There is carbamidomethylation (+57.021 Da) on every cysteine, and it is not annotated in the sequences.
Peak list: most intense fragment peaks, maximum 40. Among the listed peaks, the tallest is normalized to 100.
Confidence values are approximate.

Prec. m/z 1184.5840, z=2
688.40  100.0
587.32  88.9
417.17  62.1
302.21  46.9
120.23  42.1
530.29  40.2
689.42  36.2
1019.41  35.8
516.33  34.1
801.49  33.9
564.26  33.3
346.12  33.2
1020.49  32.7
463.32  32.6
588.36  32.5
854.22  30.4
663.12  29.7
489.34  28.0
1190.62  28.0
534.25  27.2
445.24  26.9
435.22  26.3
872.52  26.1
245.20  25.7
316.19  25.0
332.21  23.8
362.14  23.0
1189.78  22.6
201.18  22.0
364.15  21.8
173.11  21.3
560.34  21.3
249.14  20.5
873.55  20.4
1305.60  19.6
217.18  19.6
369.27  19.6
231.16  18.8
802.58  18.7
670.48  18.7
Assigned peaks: 120.23: immonium F; 332.21: y4; 362.14: b3; 435.22: a4; 445.24: b4-18; 463.32: b4; 516.33: b5-18; 530.29: y6; 534.25: b5; 587.32: y7; 588.36: y7+i; 663.12: b6; 688.40: y8; 689.42: y8+i; 801.49: y9; 802.58: y9+i; 872.52: y10; 1019.41: y11; 1189.78: y13
Likeliest peptide: VDFTAEPFASNGLFAITGPTGAGK [probable]
Formula: C108H162N26O34 | Observed mass: 2367.153 Da | Stretches of unproven order: V1-F3, P7-N11, G12-L13, P19-T20, G21-K24

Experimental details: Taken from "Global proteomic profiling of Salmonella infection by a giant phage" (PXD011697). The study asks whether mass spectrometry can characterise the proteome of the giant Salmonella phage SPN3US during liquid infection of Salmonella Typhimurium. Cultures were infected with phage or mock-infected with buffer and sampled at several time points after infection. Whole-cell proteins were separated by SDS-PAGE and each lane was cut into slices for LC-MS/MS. The sample: organism: Salmonella enterica serovar Typhimurium; material: cells; medium: M9CA medium with glucose. Peptides were produced with trypsin as the protease. Which instrument? Orbitrap Fusion Lumos. Fragment masses are of low resolution, good to about 0.5 m/z.